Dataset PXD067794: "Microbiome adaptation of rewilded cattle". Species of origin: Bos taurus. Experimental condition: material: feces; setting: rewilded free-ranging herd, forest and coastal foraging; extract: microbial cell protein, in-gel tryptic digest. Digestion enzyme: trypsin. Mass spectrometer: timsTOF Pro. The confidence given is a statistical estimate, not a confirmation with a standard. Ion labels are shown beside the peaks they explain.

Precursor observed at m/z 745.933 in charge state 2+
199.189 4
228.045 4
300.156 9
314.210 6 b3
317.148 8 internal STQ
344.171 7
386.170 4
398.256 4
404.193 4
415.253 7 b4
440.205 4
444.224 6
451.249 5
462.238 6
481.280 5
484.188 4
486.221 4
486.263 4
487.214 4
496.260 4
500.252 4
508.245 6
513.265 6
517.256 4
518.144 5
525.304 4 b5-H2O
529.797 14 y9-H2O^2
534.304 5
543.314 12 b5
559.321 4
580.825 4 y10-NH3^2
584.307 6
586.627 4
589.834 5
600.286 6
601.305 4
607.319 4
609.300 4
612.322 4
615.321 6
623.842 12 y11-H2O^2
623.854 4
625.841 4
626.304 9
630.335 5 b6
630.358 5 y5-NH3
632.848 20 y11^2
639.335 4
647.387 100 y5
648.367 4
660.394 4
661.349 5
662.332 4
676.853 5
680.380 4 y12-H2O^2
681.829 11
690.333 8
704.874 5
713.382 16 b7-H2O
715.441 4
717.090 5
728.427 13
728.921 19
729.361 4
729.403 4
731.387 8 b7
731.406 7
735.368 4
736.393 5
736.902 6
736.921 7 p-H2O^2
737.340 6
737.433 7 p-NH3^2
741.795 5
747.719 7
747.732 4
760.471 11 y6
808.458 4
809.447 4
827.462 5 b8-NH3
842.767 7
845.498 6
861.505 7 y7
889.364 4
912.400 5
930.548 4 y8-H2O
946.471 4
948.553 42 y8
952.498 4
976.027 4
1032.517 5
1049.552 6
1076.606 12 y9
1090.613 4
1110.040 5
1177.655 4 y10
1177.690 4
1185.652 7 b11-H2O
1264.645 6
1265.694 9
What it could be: {"LISTQSTIPYVLR": "99%"}
PTMs: none
Cleavages seen: 7 of 12
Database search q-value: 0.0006
Protein match: Fibrinogen gamma chain (FGG, F1MGU7)
Observed mass: 1489.851 Da
Termini: one end was not made by the enzyme
Stretches of unproven order: P9-R13